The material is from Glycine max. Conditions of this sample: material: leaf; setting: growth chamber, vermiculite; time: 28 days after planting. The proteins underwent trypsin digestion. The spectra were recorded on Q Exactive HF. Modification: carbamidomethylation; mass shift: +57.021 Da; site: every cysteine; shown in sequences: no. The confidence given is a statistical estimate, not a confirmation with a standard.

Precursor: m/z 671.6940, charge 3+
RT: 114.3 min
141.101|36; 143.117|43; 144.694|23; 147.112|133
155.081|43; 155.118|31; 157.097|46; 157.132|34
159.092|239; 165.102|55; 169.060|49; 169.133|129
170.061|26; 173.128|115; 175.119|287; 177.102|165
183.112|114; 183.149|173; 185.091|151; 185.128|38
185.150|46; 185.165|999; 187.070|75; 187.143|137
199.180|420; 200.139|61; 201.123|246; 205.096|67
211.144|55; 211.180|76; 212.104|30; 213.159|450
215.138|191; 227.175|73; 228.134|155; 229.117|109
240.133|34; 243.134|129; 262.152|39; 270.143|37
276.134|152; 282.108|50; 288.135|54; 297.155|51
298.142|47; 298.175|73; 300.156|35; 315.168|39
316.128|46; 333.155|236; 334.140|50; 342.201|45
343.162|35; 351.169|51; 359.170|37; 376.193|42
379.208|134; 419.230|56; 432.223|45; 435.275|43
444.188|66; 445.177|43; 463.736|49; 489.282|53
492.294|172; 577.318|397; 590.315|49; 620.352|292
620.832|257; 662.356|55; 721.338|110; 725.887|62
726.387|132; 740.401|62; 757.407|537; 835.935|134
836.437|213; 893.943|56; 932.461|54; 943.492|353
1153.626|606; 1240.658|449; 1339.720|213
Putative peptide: VLEGFQVSPLWHQGFIR 0.99
Modifications: none | Elemental formula: C96H141N25O23 | Calculated monoisotopic mass: 2012.0632 Da | Precursor mass error: -1.5 ppm | Order taken from the database: V1-L2, G4-Q6, P9-L10, F15-I16
Ion assignments: 185.165 -> a2; 1153.626 -> y9; 757.407 -> y6; 213.159 -> b2; 1240.658 -> y10; 577.318 -> y9 2+; 943.492 -> y7; 620.352 -> y5; 175.119 -> y1; 620.832 -> y10 2+; 159.092 -> imm(W); 333.155 -> int. GFQ; 836.437 -> y14 2+; 1339.720 -> y11; 215.138 -> int. LE-CO; 183.149 -> int. PL-CO; 492.294 -> y4; 177.102 -> int. GF-CO; 228.134 -> int. QV; 276.134 -> int. FQ; 185.091 -> int. SP; 379.208 -> y6 2+; 243.134 -> int. LE; 187.070 -> int. EG; 298.175 -> int. SPL; 205.096 -> int. GF; 725.887 -> y12-NH3 2+; 200.139 -> int. QV-CO; 211.144 -> int. PL; 297.155 -> int. QVS-H2O; 334.140 -> int. EGF; 463.736 -> y7-NH3 2+; 169.060 -> int. EG-H2O; 316.128 -> int. EGF-H2O; 157.097 -> int. SP-CO; 432.223 -> int. GFQV; 342.201 -> b3; 435.275 -> y3; 315.168 -> int. QVS; 300.156 -> int. LEG